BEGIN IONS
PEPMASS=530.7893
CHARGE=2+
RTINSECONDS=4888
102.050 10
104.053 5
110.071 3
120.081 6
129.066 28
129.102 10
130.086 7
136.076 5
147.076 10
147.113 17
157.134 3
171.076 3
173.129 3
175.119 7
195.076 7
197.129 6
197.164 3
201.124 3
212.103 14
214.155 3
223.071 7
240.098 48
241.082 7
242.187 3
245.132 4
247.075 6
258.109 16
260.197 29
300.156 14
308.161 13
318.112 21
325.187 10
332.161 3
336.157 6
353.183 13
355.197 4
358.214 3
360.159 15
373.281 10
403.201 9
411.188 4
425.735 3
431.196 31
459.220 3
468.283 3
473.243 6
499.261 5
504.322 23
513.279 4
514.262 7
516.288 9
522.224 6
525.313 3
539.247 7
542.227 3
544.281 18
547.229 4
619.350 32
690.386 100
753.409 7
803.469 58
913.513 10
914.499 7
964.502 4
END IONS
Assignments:
- 690.386: y6
- 803.469: y7
- 240.098: b2-18
- 619.350: y5
- 431.196: int IADM
- 260.197: y2
- 504.322: y4
- 318.112: int ADM
- 147.113: y1
- 258.109: b2
- 360.159: int DML
- 300.156: int IAD
- 353.183: b3-18
- 913.513: y8-18
- 373.281: y3
- 129.102: y1-18
- 130.086: y1-17
- 241.082: b2-17
- 914.499: y8-17
- 539.247: b5-18
- 247.075: int DM
- 473.243: int DMLL
- 104.053: immonium M
- 245.132: int ML
- 242.187: y2-18
- 358.214: int MLL
Sequence: EQIADMLLK
Probability correct: 99%
Mods: none
Formula: C46H81N11O15S
Theoretical neutral mass: 1059.5634 Da
Mass error: +0.6 ppm
Share of listed intensity explained: 67%
Bond coverage: 7 of 8
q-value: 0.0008
Protein match: Succinate--CoA ligase [ADP-forming] subunit beta, mitochondrial (g.22201, A0A1B6FSU6)
Residues: 219-227
Measured neutral mass: 1059.564 Da
Residues whose order the peaks leave open: E1-Q2

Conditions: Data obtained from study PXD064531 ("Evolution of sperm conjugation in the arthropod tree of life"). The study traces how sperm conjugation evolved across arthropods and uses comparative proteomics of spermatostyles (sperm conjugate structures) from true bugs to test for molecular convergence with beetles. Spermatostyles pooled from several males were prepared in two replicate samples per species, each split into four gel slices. The sample: organism: Cuerna striata; material: spermatostyles (pooled from several males); extract: SDS-PAGE gel slice, in-gel tryptic digest; fraction: gel slice 3. Proteins were digested with trypsin. The measurements were made on Orbitrap Fusion Lumos.